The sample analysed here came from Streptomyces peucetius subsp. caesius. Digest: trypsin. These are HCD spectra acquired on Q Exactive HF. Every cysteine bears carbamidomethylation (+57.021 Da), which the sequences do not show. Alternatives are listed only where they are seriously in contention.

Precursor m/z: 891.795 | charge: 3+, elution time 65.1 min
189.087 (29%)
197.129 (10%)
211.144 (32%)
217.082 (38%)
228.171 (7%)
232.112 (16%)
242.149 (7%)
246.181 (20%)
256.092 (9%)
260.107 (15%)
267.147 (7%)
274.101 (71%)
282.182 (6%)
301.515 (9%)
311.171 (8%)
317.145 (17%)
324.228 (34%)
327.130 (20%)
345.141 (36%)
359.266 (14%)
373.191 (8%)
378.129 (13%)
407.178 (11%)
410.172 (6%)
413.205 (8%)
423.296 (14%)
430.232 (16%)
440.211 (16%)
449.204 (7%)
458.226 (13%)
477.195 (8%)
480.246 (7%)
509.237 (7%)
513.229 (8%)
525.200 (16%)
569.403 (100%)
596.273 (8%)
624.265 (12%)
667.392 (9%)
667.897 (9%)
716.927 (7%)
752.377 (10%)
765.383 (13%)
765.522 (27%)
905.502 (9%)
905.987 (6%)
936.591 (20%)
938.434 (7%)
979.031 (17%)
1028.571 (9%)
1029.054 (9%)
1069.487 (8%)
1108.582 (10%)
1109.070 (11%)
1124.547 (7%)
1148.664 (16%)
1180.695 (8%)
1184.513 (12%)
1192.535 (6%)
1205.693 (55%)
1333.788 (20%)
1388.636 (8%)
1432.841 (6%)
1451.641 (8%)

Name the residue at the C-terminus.
Lysine [K].

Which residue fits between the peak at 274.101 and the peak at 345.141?
The residue mass of alanine (A) is 71.037, which matches the gap of 71.040.

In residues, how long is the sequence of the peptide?
Length: 25 residues.

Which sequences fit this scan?
SEGALCVFFDDVKGPDGNPVPLIVK - 99%

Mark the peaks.
189.09 = a2 | 197.13 = int PV | 211.14 = int PL | 217.08 = b2 | 228.17 = y2-H2O | 232.11 = int CV-CO | 242.15 = int GAL | 246.18 = y2 | 256.09 = b3-H2O | 260.11 = int CV | 274.10 = b3 | 311.17 = int NPV | 317.15 = a4 | 324.23 = int PLI | 327.13 = b4-H2O | 345.14 = b4 | 359.27 = y3 | 373.19 = int LCV | 378.13 = int FDD | 407.18 = int CVF | 410.17 = int FFD | 423.30 = int VPLI | 430.23 = a5 | 440.21 = b5-H2O | 458.23 = b5 | 477.20 = int FDDV | 509.24 = int VFFD | 525.20 = int FFDD | 569.40 = y5 | 667.39 = y13 2+ | 667.90 = y13 2+ isotope | 716.93 = y14 2+ | 765.52 = y7 | 905.50 = y17 2+ | 936.59 = y9 | 979.03 = y18 2+ | 1028.57 = y19 2+ | 1108.58 = y20 2+ | 1148.66 = y11 | 1205.69 = y12 | 1333.79 = y13 | 1432.84 = y14 | 1451.64 = b13-NH3